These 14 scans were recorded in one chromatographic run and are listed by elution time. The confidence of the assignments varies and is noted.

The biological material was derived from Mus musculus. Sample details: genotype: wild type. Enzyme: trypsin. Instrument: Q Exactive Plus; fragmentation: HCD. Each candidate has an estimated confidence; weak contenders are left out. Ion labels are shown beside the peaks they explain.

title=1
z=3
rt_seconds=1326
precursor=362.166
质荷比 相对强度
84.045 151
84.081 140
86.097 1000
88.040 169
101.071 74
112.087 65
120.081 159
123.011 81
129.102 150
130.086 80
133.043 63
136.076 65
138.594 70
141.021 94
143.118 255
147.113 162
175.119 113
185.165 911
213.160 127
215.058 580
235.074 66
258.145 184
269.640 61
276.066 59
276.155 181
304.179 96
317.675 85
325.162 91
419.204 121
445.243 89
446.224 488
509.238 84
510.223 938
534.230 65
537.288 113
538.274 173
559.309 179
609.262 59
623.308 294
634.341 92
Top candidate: no confident match

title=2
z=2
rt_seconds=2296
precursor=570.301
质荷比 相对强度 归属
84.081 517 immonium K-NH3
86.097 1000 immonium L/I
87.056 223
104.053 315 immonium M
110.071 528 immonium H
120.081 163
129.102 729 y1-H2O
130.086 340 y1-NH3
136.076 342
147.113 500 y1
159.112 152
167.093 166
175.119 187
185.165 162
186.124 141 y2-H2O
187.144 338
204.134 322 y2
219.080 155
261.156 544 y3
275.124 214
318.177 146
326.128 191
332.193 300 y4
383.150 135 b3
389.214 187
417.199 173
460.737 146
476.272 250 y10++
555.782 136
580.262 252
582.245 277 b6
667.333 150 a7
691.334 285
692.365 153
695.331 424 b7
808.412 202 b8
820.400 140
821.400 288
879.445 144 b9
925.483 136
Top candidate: MGH(+57.02)AGAIIAGGK (0.40) / (+57.02)-MGHAGAIIAGGK (0.30)
These differ only in where the modification sits.

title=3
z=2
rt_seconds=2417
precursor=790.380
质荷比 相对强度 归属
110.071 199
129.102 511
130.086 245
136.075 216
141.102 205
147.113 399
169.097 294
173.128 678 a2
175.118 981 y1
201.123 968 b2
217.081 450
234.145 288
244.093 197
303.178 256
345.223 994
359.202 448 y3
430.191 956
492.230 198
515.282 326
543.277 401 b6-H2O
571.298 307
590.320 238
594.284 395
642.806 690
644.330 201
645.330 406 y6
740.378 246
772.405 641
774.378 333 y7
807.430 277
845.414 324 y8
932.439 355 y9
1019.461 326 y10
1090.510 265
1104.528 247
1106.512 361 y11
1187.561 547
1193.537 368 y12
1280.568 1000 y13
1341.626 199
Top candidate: SLVSSSSSAEGTQPSR (0.99)

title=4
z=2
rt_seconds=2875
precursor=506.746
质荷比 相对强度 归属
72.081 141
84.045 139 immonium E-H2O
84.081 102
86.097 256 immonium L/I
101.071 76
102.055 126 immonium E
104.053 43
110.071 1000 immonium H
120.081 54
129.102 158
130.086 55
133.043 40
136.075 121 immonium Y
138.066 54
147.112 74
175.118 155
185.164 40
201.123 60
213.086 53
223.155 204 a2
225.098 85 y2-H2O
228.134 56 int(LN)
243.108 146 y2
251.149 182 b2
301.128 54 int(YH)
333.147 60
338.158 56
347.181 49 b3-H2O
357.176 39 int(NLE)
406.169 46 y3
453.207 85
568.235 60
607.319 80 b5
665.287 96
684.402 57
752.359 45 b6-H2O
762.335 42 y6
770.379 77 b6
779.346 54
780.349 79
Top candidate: HLNLEYHS (0.25)

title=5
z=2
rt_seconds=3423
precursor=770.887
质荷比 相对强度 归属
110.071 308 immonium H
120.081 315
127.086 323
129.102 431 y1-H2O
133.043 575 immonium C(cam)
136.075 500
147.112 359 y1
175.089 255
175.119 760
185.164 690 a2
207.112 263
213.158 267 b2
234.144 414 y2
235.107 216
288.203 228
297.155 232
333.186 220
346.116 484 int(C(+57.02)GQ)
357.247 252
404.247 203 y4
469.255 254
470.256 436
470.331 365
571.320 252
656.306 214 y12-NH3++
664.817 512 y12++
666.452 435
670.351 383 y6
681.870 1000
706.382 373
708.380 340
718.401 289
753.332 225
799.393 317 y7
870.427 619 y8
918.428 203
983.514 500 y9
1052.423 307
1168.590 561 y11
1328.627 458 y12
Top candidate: VLC(+57.02)GQLAEHEGISK (0.90)

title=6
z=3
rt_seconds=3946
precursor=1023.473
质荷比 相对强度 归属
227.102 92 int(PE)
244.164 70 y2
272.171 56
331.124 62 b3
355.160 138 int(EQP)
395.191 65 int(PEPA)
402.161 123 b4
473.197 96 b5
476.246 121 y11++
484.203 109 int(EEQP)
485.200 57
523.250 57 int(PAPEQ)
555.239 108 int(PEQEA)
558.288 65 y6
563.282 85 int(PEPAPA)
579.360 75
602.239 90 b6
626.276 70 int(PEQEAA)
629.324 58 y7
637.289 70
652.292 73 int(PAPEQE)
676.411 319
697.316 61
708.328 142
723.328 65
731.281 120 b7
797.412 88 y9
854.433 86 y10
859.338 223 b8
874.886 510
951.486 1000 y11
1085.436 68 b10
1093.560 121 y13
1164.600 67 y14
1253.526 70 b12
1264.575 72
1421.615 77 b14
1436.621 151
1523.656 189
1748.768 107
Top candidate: (+57.02)-SEGAAEEQPEPAPAPEQEAAAPGPAAGGEAPK (0.75)

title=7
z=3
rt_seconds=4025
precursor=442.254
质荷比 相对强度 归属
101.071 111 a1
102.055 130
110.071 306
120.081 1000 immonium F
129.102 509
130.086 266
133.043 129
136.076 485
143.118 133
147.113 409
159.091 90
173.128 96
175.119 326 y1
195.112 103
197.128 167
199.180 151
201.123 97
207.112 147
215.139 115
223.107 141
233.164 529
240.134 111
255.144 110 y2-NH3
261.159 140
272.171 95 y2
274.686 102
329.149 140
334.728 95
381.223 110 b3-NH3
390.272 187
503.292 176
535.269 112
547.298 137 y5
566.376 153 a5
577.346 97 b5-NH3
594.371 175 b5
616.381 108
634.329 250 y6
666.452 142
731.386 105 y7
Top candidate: QLRPVPSGFAPR (0.90)

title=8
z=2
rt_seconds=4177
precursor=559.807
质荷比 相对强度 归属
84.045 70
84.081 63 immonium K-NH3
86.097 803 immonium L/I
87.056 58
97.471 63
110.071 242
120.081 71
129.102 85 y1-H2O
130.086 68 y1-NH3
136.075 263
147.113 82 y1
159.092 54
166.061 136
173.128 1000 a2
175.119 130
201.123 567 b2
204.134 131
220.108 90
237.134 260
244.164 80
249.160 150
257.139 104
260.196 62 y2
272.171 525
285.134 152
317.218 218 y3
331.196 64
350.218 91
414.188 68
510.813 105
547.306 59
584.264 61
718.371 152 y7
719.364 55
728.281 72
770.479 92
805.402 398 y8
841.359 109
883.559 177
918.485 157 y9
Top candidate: LSLSGSAE(+57.02)GLK (0.60) / ISISDVDNKK (0.15) / LLSSGSAE(+57.02)GLK (0.10)

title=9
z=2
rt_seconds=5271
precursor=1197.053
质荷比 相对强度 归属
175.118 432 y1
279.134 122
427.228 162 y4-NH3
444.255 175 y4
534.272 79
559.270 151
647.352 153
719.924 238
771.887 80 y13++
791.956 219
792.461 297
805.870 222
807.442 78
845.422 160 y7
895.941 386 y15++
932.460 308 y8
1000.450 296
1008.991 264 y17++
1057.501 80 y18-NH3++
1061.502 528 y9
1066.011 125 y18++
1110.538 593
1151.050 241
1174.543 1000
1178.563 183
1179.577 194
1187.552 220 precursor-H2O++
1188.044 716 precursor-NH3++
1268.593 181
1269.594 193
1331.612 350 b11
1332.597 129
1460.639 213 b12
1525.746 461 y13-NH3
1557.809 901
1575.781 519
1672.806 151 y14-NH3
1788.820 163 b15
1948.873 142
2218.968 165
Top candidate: TC(+57.02)NPETFPLRN(+0.98)ESLQC(+57.02)PTAR with an M+1 precursor (0.85)

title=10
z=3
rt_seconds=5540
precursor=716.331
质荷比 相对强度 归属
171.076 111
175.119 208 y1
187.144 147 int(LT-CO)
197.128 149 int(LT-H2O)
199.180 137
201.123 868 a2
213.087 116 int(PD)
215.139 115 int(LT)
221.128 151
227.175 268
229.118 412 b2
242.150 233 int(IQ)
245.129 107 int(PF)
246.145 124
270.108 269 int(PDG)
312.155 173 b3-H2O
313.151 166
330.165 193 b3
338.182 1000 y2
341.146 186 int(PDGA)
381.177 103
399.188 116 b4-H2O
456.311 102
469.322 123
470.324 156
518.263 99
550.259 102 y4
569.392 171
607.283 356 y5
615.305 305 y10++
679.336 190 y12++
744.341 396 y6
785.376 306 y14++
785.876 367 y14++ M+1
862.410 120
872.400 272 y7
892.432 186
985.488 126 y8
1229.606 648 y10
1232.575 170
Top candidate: N(+0.98)LTSC(+57.02)PDGAPFIQHGPDYR with an M+1 precursor (0.90)

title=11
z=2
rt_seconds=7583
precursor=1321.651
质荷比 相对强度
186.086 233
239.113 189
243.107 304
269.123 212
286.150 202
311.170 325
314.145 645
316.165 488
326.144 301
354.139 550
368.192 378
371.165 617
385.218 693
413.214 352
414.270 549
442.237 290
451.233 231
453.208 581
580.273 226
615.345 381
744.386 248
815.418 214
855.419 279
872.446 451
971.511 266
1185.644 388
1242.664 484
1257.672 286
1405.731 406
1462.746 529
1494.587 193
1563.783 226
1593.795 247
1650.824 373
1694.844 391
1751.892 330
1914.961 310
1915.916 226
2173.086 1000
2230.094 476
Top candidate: unassigned

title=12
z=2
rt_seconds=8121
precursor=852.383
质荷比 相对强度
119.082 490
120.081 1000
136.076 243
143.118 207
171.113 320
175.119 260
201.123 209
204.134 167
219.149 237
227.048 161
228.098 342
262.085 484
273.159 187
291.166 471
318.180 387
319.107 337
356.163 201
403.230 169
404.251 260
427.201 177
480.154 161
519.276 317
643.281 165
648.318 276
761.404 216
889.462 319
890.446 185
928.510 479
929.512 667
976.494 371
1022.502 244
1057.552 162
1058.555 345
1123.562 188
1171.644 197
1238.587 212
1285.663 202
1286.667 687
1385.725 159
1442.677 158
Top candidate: unidentified

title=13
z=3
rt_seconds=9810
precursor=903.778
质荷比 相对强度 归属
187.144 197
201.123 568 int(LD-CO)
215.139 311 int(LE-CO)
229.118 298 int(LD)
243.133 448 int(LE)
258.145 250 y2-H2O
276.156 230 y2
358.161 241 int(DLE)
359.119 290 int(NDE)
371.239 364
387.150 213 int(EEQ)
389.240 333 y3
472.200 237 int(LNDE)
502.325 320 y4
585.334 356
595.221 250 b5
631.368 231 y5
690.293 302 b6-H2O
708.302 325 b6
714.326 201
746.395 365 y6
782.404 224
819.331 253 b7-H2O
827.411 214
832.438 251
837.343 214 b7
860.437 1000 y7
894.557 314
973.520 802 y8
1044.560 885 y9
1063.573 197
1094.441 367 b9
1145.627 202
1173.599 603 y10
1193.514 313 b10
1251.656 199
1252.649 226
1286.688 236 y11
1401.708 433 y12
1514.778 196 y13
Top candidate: TTC(+57.02)TMLEEQVLDLEALNDELLEK with an M+2 precursor (0.99)

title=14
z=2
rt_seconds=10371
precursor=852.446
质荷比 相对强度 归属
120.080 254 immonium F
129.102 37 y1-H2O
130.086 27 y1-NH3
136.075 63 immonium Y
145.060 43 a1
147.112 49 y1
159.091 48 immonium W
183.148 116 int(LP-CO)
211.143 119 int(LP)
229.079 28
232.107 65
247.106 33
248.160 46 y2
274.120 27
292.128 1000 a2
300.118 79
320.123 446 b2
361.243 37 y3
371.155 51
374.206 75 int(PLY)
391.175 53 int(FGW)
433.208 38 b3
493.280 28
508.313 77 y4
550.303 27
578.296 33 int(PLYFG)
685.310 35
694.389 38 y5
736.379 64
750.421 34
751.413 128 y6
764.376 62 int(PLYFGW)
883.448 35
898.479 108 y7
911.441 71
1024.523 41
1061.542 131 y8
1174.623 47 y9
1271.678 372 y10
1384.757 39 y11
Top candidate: (+57.02)-DFLPLYFGWFLTK (0.60) / D(+57.02)FLPLYFGWFLTK (0.10)
These differ only in where the modification sits.